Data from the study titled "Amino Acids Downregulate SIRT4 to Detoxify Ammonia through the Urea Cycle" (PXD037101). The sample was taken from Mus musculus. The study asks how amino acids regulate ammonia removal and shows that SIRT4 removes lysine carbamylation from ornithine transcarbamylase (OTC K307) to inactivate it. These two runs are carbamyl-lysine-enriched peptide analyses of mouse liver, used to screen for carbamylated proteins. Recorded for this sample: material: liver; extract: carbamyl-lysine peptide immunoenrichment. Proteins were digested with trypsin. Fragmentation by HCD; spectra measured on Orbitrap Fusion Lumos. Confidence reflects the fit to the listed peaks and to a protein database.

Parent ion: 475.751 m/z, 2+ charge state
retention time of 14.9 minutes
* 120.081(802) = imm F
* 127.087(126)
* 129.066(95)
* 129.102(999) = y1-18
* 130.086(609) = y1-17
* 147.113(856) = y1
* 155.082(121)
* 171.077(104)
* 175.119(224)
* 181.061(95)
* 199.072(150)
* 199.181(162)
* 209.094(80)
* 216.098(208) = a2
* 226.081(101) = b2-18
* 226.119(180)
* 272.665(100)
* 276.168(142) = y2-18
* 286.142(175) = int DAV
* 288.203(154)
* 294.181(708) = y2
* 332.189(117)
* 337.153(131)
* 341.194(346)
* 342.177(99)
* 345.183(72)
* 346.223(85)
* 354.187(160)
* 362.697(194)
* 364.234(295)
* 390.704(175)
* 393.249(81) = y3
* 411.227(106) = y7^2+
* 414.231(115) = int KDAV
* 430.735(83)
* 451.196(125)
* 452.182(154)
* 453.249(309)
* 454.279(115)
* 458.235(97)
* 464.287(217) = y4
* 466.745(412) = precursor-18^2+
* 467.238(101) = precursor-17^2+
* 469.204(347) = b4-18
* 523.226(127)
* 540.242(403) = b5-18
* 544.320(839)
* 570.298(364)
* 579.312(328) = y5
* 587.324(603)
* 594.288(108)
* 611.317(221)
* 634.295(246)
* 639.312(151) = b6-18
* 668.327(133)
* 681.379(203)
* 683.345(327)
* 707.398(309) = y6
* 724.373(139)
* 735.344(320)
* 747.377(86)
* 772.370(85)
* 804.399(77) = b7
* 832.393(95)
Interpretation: ENKDAVFK (confidence 0.99)
Mods: none
Monoisotopic mass: 949.4869 Da
Share of listed intensity explained: 47%
Cleavages seen: 7 of 7
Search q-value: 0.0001
Observed mass: 949.487 Da